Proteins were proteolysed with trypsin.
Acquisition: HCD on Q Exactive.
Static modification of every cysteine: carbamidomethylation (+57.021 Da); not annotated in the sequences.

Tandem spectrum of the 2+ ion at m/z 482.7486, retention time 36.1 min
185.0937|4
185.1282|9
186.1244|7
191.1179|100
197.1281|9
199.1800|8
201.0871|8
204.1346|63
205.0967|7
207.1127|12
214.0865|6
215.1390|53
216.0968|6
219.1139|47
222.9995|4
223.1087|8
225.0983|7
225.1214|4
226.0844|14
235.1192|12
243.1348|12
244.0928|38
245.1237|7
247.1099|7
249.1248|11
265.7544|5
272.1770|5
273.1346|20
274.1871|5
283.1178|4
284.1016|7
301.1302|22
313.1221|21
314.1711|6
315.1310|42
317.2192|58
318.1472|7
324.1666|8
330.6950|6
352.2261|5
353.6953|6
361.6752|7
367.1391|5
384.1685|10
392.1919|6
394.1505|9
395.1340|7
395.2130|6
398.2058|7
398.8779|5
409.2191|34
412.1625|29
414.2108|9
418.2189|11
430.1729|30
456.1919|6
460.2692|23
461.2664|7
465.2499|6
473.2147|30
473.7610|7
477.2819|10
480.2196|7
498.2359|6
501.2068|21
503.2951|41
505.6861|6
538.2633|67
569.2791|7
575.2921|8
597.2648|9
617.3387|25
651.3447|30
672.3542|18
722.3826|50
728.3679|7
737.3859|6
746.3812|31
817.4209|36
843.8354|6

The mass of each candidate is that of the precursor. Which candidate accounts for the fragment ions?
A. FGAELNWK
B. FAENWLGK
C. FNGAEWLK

Answer: B, FAENWLGK. b and y ions matched: 3 for A, 8 for B and 2 for C.

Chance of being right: 99%
Ion assignments:
191.12 → a(2)
204.13 → y(2)
317.22 → y(3)
219.11 → b(2)
315.13 → int. AEN
503.30 → y(4)
817.42 → y(7)
409.22 → y(7)²⁺
746.38 → y(6)
430.17 → int. ENW
412.16 → int. ENW-H2O
617.34 → y(5)
501.21 → int. AENW
414.21 → int. NWL
728.37 → y(6)-H2O
186.12 → y(2)-H2O